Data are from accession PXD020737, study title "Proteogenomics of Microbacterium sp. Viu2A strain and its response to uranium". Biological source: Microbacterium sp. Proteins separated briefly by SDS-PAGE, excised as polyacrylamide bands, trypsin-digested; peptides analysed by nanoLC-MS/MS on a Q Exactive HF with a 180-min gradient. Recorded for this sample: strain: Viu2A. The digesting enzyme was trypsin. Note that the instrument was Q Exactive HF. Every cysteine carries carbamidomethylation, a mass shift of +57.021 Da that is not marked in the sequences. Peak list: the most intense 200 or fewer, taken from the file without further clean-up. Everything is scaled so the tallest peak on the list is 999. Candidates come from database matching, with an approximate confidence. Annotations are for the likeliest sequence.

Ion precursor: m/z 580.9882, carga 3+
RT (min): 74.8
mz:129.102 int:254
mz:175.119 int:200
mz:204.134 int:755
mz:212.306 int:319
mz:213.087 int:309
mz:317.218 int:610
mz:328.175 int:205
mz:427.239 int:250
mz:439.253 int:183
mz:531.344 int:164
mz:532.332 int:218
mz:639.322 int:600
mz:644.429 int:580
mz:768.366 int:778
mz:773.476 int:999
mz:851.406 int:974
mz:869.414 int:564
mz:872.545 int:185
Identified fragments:
129.102	y1-18
204.134	y2
213.087	int(PD)
317.218	y3
328.175	b3
427.239	b4
531.344	y5
639.322	b6
644.429	y6
768.366	b7
773.476	y7
851.406	b8-18
869.414	b8
872.545	y8
Peptide call: NGRVPDETVELTLIGK
Certainty: firm
Calculated mass: 1739.9418 Da | Share of listed intensity explained: 89% | Observed mass: 1739.943 Da | Residues the ladder does not order: N1-R3, P5-D6, T12-L13, G15-K16